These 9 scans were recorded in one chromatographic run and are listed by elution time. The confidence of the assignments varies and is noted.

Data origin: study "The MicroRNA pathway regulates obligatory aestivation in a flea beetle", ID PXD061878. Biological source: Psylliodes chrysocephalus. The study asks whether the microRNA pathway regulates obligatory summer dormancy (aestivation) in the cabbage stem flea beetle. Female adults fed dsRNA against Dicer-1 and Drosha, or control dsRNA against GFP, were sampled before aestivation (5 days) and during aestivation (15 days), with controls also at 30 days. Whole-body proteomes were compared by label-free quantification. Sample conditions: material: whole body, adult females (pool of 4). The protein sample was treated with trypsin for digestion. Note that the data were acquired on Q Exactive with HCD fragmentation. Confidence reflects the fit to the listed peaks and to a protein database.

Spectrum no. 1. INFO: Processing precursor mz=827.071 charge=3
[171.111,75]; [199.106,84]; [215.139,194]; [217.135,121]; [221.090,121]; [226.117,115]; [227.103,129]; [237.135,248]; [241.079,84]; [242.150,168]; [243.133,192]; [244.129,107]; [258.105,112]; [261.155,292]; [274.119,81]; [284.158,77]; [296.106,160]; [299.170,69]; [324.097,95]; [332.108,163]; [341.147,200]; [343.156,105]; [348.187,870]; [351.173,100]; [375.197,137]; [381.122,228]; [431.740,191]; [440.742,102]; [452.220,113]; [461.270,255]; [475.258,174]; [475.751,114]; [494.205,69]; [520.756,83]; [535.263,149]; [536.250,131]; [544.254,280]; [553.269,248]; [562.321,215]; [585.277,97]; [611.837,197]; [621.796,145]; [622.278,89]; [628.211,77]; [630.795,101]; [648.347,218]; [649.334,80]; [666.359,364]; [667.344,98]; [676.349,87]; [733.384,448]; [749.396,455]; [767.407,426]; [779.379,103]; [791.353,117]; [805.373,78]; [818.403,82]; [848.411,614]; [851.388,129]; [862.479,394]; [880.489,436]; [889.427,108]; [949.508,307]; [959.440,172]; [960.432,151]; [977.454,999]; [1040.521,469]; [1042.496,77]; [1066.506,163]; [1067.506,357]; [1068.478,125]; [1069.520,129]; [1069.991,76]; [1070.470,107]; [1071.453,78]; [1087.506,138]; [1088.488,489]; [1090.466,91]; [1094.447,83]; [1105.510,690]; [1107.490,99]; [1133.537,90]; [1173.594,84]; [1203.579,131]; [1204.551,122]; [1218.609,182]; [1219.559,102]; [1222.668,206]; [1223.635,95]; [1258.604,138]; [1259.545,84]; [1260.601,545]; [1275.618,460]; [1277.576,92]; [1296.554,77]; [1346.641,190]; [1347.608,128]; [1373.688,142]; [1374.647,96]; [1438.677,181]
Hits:
  VHNTTLTLC[Carbamidomethyl]YGLQEDGNTLSNK as its M+1 isotope - 99%
Explained intensity: 67%
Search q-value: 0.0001
Protein: Glycine cleavage system P protein (PSYICH_LOCUS14010, A0A9P0GHQ2)
Neutral mass: 2478.191 Da (M+1 peak)
Order not shown by the fragments: V1-H2, G16-N17, N21-K22
Assigned peaks: {"internal GL": 171.111, "internal TL": 215.139, "internal YG": 221.090, "b(2)": 237.135, "internal LQ": 242.150, "y(2)-NH3": 244.129, "y(2)": 261.155, "internal GLQ": 299.170, "y(3)": 348.187, "b(3)": 351.173, "b(7)-H2O++": 375.197, "internal C[Carbamidomethyl]YG": 381.122, "b(8)-H2O++": 431.740, "b(8)++": 440.742, "b(4)": 452.220, "y(4)": 461.270, "internal LC[Carbamidomethyl]YG": 494.205, "b(9)++": 520.756, "b(5)-H2O": 535.263, "b(5)-NH3": 536.250, "y(10)-H2O++": 544.254, "b(5)": 553.269, "y(5)": 562.321, "b(11)-H2O++": 621.796, "b(6)-H2O": 648.347, "b(6)-NH3": 649.334, "b(6)": 666.359, "y(7)": 733.384, "b(7)-H2O": 749.396, "b(7)": 767.407, "y(14)-NH3++": 791.353, "y(8)": 848.411, "b(8)-H2O": 862.479, "b(8)": 880.489, "y(9)-H2O": 959.440, "y(9)-NH3": 960.432, "y(9)": 977.454, "b(9)": 1040.521, "y(10)-H2O": 1087.506, "y(10)-NH3": 1088.488, "y(10)": 1105.510, "b(10)": 1203.579, "y(11)": 1218.609, "y(12)-NH3": 1258.604, "b(11)": 1260.601, "y(12)": 1275.618, "b(12)": 1373.688, "y(13)": 1438.677}

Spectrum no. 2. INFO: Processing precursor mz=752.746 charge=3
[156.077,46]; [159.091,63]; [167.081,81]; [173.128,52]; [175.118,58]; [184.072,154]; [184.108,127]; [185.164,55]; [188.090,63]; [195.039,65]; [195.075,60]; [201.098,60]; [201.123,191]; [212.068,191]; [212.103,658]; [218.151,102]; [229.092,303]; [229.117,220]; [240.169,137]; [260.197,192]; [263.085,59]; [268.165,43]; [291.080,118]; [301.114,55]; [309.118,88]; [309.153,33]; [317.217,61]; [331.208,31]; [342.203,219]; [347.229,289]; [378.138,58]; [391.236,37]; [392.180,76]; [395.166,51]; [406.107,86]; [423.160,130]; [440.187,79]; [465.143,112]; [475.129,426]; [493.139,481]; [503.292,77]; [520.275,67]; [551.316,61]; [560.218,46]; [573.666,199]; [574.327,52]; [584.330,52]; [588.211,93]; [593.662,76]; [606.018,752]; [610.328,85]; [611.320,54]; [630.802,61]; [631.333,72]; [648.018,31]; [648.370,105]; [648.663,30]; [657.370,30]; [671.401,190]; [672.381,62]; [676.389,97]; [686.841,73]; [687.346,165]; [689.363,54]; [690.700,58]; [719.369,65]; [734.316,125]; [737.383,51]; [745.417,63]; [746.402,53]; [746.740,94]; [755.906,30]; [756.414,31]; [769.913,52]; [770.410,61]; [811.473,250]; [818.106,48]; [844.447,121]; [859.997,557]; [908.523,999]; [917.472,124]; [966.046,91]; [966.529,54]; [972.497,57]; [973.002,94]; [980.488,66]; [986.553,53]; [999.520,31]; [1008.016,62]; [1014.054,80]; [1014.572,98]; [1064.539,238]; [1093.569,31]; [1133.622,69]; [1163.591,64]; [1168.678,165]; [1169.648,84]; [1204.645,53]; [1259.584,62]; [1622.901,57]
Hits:
  NNPNPPPVEKPNIVEIWVAK as its M+1 isotope - 90%
Explained intensity: 34%
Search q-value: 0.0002
Protein: leucine--tRNA ligase (PSYICH_LOCUS138, A0A9P0G3V0)
Neutral mass: 2255.216 Da (M+1 peak)
Order not shown by the fragments: P3-N4, P7-K10, P11-V14, E15-I16, A19-K20
Assigned peaks: {"Imm-W": 159.091, "a(2)": 201.098, "y(2)-NH3": 201.123, "b(2)-NH3": 212.068, "y(2)": 218.151, "b(2)": 229.092, "b(3)-NH3": 309.118, "internal PNP": 309.153, "y(3)": 317.217, "internal IVE": 342.203, "internal PPPV": 391.236, "b(4)-NH3": 423.160, "b(4)": 440.187, "y(4)": 503.292, "internal PPPVE": 520.275, "internal PPVEK": 551.316, "internal PPPVEK": 648.370, "y(6)": 745.417, "prec-H2O+++": 746.402, "prec-NH3+++": 746.740, "b(14)++": 755.906, "b(14)++ M+1": 756.414, "y(14)++": 811.473, "y(15)++": 859.997, "y(16)++": 908.523, "y(18)++": 1014.054, "y(10)": 1168.678}

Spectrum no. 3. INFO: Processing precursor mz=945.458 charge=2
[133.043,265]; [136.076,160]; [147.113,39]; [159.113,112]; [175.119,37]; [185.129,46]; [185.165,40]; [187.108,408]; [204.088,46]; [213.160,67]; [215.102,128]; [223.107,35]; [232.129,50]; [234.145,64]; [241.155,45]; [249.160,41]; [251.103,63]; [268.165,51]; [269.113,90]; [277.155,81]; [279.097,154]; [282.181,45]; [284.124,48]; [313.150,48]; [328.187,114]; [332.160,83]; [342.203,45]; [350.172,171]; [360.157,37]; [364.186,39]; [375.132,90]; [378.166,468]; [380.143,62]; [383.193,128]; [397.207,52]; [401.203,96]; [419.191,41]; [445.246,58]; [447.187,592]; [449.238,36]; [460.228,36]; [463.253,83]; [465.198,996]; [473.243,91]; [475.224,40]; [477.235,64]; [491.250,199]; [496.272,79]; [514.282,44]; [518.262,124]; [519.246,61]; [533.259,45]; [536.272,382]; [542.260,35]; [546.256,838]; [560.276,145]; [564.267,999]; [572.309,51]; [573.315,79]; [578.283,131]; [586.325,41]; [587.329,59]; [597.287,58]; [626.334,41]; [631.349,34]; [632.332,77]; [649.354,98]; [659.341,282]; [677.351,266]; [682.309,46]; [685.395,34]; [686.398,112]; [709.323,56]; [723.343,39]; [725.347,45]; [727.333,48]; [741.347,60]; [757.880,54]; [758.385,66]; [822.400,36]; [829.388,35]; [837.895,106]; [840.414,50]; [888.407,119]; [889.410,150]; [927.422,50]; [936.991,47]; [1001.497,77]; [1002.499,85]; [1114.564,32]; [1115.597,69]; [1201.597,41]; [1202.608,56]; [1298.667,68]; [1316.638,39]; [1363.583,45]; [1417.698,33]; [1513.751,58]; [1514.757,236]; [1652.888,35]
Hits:
  DVC[Carbamidomethyl]PTN[Deamidated]SLIYQTDFSK as its M+1 isotope - 75%
Neutral mass: 1888.901 Da (M+1 peak)
Assigned peaks: {"Imm-C(cam)": 133.043, "Imm-Y": 136.076, "y(1)": 147.113, "a(2)": 187.108, "b(2)": 215.102, "y(2)": 234.145, "y(3)-NH3": 364.186, "b(3)": 375.132, "y(5)": 597.287, "y(6)": 725.347, "y(13)++": 757.880, "y(13)++ M+1": 758.385, "y(14)-NH3++": 829.388, "y(14)++": 837.895, "y(7)": 888.407, "y(7) M+1": 889.410, "y(8)": 1001.497, "y(8) M+1": 1002.499, "y(9)": 1114.564, "y(10)": 1201.597, "y(10) M+1": 1202.608, "y(11)": 1316.638, "y(12)": 1417.698, "y(13)": 1514.757}

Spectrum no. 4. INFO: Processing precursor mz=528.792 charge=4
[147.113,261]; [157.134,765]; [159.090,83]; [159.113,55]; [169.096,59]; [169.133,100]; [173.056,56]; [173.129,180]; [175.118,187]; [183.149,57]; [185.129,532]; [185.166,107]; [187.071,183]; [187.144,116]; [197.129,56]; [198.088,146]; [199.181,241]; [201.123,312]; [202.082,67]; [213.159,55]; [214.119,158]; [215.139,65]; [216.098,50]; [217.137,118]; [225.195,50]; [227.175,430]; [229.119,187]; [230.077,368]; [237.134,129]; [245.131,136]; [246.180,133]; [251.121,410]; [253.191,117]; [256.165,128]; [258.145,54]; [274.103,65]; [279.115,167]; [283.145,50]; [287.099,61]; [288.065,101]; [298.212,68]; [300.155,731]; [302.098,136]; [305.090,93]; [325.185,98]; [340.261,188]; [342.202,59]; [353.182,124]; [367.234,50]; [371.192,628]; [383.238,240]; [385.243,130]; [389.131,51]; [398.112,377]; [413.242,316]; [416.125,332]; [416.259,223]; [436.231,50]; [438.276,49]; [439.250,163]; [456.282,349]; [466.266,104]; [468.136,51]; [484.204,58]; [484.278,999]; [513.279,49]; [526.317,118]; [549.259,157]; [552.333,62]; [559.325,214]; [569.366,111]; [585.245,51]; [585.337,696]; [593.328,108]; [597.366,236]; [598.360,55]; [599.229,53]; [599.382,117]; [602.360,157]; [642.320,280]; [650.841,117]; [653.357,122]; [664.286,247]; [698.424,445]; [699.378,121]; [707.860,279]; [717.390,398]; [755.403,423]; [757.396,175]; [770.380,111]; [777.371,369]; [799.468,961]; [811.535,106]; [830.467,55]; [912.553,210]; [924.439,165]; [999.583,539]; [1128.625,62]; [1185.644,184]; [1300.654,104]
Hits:
  ALADLIVNDGESLTLTTHVK as its M+2 isotope - 99%
Explained intensity: 64%
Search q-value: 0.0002
Protein: non-specific serine/threonine protein kinase (PSYICH_LOCUS4557, A0A9P0CR31)
Neutral mass: 2111.139 Da (M+2 peak)
Order not shown by the fragments: A1-L2
Assigned peaks: {"y(1)": 147.113, "a(2)": 157.134, "internal DG": 173.056, "internal SL-CO": 173.129, "b(2)": 185.129, "internal IV-CO": 185.166, "internal AD": 187.071, "internal LT-CO": 187.144, "internal LT-H2O": 197.129, "internal LI-CO": 199.181, "internal SL": 201.123, "internal ND-CO": 202.082, "internal IV": 213.159, "internal VN": 214.119, "internal LT": 215.139, "internal LI": 227.175, "internal DL": 229.119, "internal ND": 230.077, "internal HV": 237.134, "y(2)": 246.180, "b(3)": 256.165, "internal GES": 274.103, "internal NDG": 287.099, "internal LAD": 300.155, "internal DGE": 302.098, "internal DLI": 342.202, "b(4)-H2O": 353.182, "b(4)": 371.192, "y(3)": 383.238, "internal DGES": 389.131, "internal LADL": 413.242, "a(5)": 456.282, "b(5)-H2O": 466.266, "b(5)": 484.278, "a(6)": 569.366, "y(5)": 585.337, "y(11)++": 593.328, "b(6)": 597.366, "y(12)-NH3++": 642.320, "y(12)++": 650.841, "y(6)": 698.424, "y(13)++": 707.860, "y(14)++": 757.396, "y(7)": 799.468, "y(8)": 912.553, "y(9)": 999.583, "y(10)": 1128.625, "y(11)": 1185.644}

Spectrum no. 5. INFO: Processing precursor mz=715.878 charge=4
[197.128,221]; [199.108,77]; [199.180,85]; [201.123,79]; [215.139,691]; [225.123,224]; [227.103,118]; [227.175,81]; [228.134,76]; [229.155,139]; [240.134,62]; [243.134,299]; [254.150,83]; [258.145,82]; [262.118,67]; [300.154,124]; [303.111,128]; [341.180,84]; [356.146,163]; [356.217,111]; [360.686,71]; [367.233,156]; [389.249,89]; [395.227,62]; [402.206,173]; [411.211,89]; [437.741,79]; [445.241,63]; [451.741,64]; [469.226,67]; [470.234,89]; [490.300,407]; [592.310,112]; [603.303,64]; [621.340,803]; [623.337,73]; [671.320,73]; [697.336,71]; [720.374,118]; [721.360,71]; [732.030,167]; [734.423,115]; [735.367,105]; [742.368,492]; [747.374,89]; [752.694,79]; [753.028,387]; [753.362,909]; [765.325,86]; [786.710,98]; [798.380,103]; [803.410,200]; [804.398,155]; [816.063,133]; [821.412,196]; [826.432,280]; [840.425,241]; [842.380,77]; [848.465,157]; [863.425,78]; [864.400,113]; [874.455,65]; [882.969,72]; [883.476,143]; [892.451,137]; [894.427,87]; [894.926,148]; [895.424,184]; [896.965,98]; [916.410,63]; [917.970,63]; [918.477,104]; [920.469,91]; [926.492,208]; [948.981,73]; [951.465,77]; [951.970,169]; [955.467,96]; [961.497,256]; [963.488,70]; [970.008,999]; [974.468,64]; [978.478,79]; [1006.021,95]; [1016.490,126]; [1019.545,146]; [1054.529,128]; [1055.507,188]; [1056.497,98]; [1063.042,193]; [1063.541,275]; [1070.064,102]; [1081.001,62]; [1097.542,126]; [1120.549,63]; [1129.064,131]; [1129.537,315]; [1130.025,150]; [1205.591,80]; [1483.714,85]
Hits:
  TKGSAFQTVSSLYREQLNNLMTTLR as its M+2 isotope - 99%
Explained intensity: 40%
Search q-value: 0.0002
Protein: Myosin motor domain-containing protein (PSYICH_LOCUS1747, A0A9P0CIC5)
Neutral mass: 2859.483 Da (M+2 peak)
Order not shown by the fragments: T1-A5, Y13-Q16, T23-R25
Assigned peaks: {"b(7)++": 360.686, "y(3)": 389.249, "b(8)-H2O++": 402.206, "b(8)++": 411.211, "b(5)": 445.241, "b(9)-H2O++": 451.741, "internal QLNN": 470.234, "y(4)": 490.300, "b(6)": 592.310, "y(5)": 621.340, "b(7)": 720.374, "y(6)": 734.423, "b(8)-H2O": 803.410, "b(8)-NH3": 804.398, "b(8)": 821.412, "y(13)++": 826.432, "y(7)": 848.465, "y(14)-NH3++": 874.455, "y(14)++": 882.969, "y(14)++ M+1": 883.476, "b(16)++": 892.451, "y(15)-NH3++": 917.970, "y(15)-NH3++ M+1": 918.477, "y(15)++": 926.492, "b(17)++": 948.981, "y(16)-NH3++": 961.497, "y(16)++": 970.008, "b(18)++": 1006.021, "y(17)++": 1019.545, "b(19)-NH3++": 1054.529, "b(19)++": 1063.042, "b(19)++ M+1": 1063.541, "y(18)++": 1070.064}

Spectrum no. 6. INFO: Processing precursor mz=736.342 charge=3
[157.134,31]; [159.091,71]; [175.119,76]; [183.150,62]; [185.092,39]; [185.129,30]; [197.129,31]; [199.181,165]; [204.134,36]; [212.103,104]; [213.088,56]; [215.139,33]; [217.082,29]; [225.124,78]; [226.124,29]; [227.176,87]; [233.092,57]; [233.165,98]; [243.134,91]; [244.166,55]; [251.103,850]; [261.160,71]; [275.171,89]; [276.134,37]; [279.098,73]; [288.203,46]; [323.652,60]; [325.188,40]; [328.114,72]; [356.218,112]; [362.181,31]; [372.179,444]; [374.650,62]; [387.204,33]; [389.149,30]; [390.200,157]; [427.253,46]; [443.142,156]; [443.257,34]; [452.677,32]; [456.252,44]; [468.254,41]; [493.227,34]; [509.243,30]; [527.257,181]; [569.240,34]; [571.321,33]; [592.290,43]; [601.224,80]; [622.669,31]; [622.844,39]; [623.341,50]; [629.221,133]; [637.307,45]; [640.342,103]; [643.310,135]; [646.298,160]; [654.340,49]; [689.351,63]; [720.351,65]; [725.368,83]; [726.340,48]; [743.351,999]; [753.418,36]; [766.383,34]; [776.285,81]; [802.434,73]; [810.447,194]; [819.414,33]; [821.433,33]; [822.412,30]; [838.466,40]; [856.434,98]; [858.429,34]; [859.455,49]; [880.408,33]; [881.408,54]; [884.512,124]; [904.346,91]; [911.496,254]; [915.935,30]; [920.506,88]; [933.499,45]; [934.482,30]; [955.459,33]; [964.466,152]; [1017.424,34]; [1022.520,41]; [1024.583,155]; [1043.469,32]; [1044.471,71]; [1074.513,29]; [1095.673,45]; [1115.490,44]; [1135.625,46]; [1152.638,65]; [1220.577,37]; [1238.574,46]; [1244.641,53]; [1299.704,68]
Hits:
  DYPDDDWFQLTGLIHDAGK as its M+1 isotope - 99%
Explained intensity: 37%
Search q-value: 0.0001
Protein: Inositol oxygenase (PSYICH_LOCUS14966, A0A9P0D9T4)
Neutral mass: 2206.004 Da (M+1 peak)
Order not shown by the fragments: D1-Y2, D5-W7, G18-K19
Assigned peaks: {"Imm-W": 159.091, "y(2)": 204.134, "a(2)": 251.103, "y(3)": 275.171, "b(2)": 279.098, "internal PDD": 328.114, "y(4)": 390.200, "internal PDDD": 443.142, "y(9)++": 456.252, "y(5)-H2O": 509.243, "y(5)": 527.257, "internal PDDDW": 629.221, "y(6)": 640.342, "y(17)+++": 643.310, "y(7)": 753.418, "internal PDDDWF": 776.285, "y(8)": 810.447, "y(15)++": 858.429, "y(9)": 911.496, "y(16)++": 915.935, "y(17)-H2O++": 955.459, "y(17)++": 964.466, "y(10)": 1024.583, "y(11)": 1152.638, "y(12)": 1299.704}

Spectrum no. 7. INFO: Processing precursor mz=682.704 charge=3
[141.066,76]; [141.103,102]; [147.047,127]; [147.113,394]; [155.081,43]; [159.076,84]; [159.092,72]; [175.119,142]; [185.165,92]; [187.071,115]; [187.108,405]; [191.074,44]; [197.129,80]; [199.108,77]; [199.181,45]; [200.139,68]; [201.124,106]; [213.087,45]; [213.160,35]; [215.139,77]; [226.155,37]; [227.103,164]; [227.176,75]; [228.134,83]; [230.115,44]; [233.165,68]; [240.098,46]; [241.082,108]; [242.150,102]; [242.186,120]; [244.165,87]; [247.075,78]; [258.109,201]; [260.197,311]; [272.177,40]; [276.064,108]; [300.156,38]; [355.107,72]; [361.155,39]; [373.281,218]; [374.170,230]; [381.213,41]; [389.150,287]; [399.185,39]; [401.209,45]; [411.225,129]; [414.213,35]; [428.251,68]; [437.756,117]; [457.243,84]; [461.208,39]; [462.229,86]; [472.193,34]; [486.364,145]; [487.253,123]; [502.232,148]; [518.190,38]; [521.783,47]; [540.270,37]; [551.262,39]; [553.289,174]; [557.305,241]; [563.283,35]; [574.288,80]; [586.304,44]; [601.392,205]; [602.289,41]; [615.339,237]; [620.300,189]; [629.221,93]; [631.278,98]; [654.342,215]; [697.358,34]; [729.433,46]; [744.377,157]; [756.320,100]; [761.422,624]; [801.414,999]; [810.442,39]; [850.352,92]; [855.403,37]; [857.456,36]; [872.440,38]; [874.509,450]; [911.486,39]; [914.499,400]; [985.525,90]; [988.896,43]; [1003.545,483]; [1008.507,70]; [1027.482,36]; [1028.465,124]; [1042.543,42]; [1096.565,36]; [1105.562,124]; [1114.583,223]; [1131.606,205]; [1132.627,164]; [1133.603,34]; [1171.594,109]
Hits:
  ADLKPEFIQELC[Carbamidomethyl]DIILK as its M+1 isotope - 99%
Explained intensity: 62%
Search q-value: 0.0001
Protein: Tubulin-specific chaperone D (PSYICH_LOCUS5068, A0A9P0CS42)
Neutral mass: 2045.090 Da (M+1 peak)
Order not shown by the fragments: A1-D2, P5-E6
Assigned peaks: {"y(1)": 147.113, "a(2)": 159.076, "b(2)": 187.071, "internal PE-CO": 199.108, "internal II-CO": 199.181, "internal KP": 226.155, "internal PE": 227.103, "internal II": 227.176, "internal QE-CO": 230.115, "internal QE-H2O": 240.098, "internal IQ": 242.150, "y(2)-H2O": 242.186, "internal QE": 258.109, "y(2)": 260.197, "internal C[Carbamidomethyl]D": 276.064, "b(3)": 300.156, "y(3)": 373.281, "internal PEF": 374.170, "y(6)++": 381.213, "internal LC[Carbamidomethyl]D": 389.150, "b(7)++": 401.209, "b(4)-NH3": 411.225, "b(4)": 428.251, "y(7)++": 437.756, "y(4)": 486.364, "internal PEFI": 487.253, "internal LC[Carbamidomethyl]DI": 502.232, "internal ELC[Carbamidomethyl]D": 518.190, "b(9)++": 521.783, "y(9)-H2O++": 557.305, "b(10)++": 586.304, "y(5)": 601.392, "b(6)": 654.342, "y(6)": 761.422, "b(7)": 801.414, "y(7)": 874.509, "b(8)": 914.499, "y(8)": 1003.545, "y(9)-NH3": 1114.583, "y(9)": 1131.606, "b(10)": 1171.594}

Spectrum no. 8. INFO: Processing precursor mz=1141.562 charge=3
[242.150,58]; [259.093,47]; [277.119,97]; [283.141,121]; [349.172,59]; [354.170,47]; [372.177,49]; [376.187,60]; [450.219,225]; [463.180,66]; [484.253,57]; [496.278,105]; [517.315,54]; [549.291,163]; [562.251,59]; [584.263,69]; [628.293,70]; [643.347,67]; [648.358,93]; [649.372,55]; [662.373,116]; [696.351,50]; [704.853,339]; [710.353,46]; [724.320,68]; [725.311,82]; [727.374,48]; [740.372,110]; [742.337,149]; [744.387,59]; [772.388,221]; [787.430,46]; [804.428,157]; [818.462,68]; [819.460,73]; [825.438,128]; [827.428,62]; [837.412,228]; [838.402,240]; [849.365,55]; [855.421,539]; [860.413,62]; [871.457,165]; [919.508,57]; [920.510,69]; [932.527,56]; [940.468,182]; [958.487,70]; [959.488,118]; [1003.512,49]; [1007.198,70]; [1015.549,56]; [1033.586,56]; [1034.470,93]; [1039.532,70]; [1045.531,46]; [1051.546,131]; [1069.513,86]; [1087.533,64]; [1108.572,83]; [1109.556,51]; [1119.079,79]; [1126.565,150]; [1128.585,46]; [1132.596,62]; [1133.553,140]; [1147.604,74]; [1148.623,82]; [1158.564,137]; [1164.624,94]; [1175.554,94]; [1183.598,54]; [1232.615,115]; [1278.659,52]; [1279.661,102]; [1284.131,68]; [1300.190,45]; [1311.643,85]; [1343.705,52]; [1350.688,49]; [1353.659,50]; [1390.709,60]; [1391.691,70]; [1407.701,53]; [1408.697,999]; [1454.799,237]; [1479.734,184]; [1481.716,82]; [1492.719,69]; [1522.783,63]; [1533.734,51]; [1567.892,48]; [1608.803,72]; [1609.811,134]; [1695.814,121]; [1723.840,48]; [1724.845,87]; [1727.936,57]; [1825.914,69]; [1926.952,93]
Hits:
  EELQQNIPVIGEFEVSEAPGQSVDYLVTDSK as its M+2 isotope - 99%
Explained intensity: 53%
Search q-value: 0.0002
Protein: GOLD domain-containing protein (PSYICH_LOCUS3261, A0A9P0CIH2)
Neutral mass: 3421.664 Da (M+2 peak)
Order not shown by the fragments: P8-V9, G11-E12, F13-V15, S16-E17, G20-Q21, D29-K31
Assigned peaks: {"internal LQ": 242.150, "b(2)": 259.093, "internal EF": 277.119, "internal PGQ": 283.141, "y(3)": 349.172, "b(3)-H2O": 354.170, "b(3)": 372.177, "internal FEV": 376.187, "y(4)": 450.219, "internal GEFE": 463.180, "internal LQQN": 484.253, "internal PVIGE": 496.278, "y(5)": 549.291, "b(5)": 628.293, "internal PVIGEF": 643.347, "y(6)": 662.373, "y(13)++": 704.853, "b(6)-H2O": 724.320, "b(6)-NH3": 725.311, "y(14)++": 740.372, "b(6)": 742.337, "y(7)": 825.438, "a(7)": 827.428, "b(7)-H2O": 837.412, "b(7)-NH3": 838.402, "b(7)": 855.421, "y(8)": 940.468, "y(9)": 1039.532, "b(9)": 1051.546, "y(10)": 1126.565, "b(10)-NH3": 1147.604, "b(10)": 1164.624, "y(12)": 1311.643, "b(12)": 1350.688, "y(13)": 1408.697, "y(14)": 1479.734, "y(16)": 1695.814}

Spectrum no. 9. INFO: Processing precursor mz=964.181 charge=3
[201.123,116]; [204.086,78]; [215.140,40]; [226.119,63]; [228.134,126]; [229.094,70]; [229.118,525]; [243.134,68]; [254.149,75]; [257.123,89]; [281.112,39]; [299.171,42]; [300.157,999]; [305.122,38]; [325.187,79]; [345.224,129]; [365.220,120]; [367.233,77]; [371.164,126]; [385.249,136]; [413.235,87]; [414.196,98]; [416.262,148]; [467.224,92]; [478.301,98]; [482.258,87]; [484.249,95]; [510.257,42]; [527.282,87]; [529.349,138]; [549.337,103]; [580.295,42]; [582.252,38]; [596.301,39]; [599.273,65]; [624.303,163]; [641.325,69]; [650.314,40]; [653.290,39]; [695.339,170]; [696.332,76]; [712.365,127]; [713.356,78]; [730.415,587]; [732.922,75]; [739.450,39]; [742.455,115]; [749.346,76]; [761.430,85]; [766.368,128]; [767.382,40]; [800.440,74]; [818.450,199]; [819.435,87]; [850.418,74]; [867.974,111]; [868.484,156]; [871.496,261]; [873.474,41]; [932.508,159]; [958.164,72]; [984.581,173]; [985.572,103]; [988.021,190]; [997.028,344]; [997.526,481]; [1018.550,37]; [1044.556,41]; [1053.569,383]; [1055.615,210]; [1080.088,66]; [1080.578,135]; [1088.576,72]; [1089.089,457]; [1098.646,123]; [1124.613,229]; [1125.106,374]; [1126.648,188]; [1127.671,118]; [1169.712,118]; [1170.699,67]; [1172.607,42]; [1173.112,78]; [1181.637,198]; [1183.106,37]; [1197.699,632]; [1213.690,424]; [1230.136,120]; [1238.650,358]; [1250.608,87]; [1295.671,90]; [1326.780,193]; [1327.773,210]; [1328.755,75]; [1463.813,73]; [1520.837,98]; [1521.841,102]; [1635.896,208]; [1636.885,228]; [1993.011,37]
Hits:
  LDALNNAAIEEVN[Deamidated]GHLSAAIENVIAGIR as its M+2 isotope - 90%
Explained intensity: 66%
Protein: 4-alpha-glucanotransferase (PSYICH_LOCUS3778, A0A9P0G975)
Neutral mass: 2889.521 Da (M+2 peak)
Order not shown by the fragments: L1-D2, N22-V23, G26-R28
Assigned peaks: {"a(2)": 201.123, "internal IE-CO": 215.140, "internal LN": 228.134, "internal NN": 229.094, "b(2)": 229.118, "internal IE": 243.134, "internal NAA": 257.123, "internal ALN": 299.171, "b(3)": 300.157, "y(3)": 345.224, "b(4)": 413.235, "internal DALN": 414.196, "y(4)": 416.262, "b(5)-NH3": 510.257, "b(5)": 527.282, "y(5)": 529.349, "b(6)-NH3": 624.303, "b(6)": 641.325, "b(7)-NH3": 695.339, "b(7)": 712.365, "y(7)": 742.455, "b(8)-NH3": 766.368, "y(16)++": 818.450, "y(17)++": 867.974, "y(8)": 871.496, "y(18)++": 932.508, "y(9)": 984.581, "y(19)-H2O++": 988.021, "y(19)++": 997.028, "y(19)++ M+1": 997.526, "y(20)-H2O++": 1044.556, "y(20)++": 1053.569, "y(10)": 1055.615, "y(21)-H2O++": 1080.088, "y(21)-NH3++": 1080.578, "y(21)++": 1089.089, "y(22)++": 1124.613, "y(22)++ M+1": 1125.106, "y(11)": 1126.648, "y(23)-H2O++": 1172.607, "y(23)-NH3++": 1173.112, "y(23)++": 1181.637, "y(12)": 1213.690, "y(24)-NH3++": 1230.136, "y(24)++": 1238.650, "y(13)": 1326.780, "y(13) M+1": 1327.773, "y(14)": 1463.813, "y(15)": 1520.837, "y(15) M+1": 1521.841, "y(16)": 1635.896, "y(19)": 1993.011}